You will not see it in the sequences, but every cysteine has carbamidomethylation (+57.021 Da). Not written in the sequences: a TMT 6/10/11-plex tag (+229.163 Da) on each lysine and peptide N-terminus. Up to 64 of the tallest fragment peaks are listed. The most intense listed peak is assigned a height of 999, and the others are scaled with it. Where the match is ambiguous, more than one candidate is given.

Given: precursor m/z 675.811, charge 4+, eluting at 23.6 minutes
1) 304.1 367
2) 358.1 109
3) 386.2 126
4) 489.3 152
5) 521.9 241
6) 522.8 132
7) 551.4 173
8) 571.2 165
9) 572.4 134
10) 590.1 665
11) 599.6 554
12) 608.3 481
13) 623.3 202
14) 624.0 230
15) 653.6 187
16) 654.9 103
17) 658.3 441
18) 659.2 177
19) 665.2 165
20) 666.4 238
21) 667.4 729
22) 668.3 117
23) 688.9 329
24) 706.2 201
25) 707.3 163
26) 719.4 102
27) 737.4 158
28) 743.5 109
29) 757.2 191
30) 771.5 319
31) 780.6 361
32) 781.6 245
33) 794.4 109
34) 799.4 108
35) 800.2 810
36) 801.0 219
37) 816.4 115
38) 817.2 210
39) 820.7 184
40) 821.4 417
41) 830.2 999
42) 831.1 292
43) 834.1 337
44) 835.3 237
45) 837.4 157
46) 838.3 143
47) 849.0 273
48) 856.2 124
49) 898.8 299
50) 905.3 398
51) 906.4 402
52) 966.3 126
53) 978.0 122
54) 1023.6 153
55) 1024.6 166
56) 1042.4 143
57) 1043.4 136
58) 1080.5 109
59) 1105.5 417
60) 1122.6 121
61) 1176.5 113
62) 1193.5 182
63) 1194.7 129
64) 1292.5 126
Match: SCRNPEQNPCSVHAQCIEER
Match probability: 0.90
Modifications: only the fixed ones
Chemical formula: C104[13C]4H175N36[15N]O38S3
Bonds covered: 8 of 19
Protein match: Thrombospondin-4 (Thbs4, Q9Z1T2)
Labelled peaks:
1) 304.1 367 y2
2) 358.1 109 ?
3) 386.2 126 ?
4) 489.3 152 ?
5) 521.9 241 y8++
6) 522.8 132 ?
7) 551.4 173 b7++
8) 571.2 165 ?
9) 572.4 134 ?
10) 590.1 665 ?
11) 599.6 554 b13+++
12) 608.3 481 b8++
13) 623.3 202 ?
14) 624.0 230 ?
15) 653.6 187 ?
16) 654.9 103 ?
17) 658.3 441 ?
18) 659.2 177 ?
19) 665.2 165 ?
20) 666.4 238 ?
21) 667.4 729 ?
22) 668.3 117 ?
23) 688.9 329 ?
24) 706.2 201 y5
25) 707.3 163 ?
26) 719.4 102 ?
27) 737.4 158 ?
28) 743.5 109 y12++
29) 757.2 191 ?
30) 771.5 319 b11-H2O++
31) 780.6 361 b11++
32) 781.6 245 ?
33) 794.4 109 ?
34) 799.4 108 ?
35) 800.2 810 y13++
36) 801.0 219 ?
37) 816.4 115 y6-H2O or a5
38) 817.2 210 y6-NH3
39) 820.7 184 ?
40) 821.4 417 ?
41) 830.2 999 b12++
42) 831.1 292 ?
43) 834.1 337 y6
44) 835.3 237 ?
45) 837.4 157 ?
46) 838.3 143 ?
47) 849.0 273 ?
48) 856.2 124 ?
49) 898.8 299 b13++
50) 905.3 398 y7
51) 906.4 402 ?
52) 966.3 126 ?
53) 978.0 122 ?
54) 1023.6 153 ?
55) 1024.6 166 ?
56) 1042.4 143 y8
57) 1043.4 136 ?
58) 1080.5 109 ?
59) 1105.5 417 ?
60) 1122.6 121 ?
61) 1176.5 113 ?
62) 1193.5 182 ?
63) 1194.7 129 ?
64) 1292.5 126 ?

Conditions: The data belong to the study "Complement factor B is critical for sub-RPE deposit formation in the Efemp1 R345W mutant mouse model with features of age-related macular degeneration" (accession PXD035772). Organism: Mus musculus. The digesting enzyme was trypsin. Fragmentation by CID; spectra measured on Orbitrap Fusion Lumos. Fragments were measured at unit resolution, so match them within 0.5 m/z.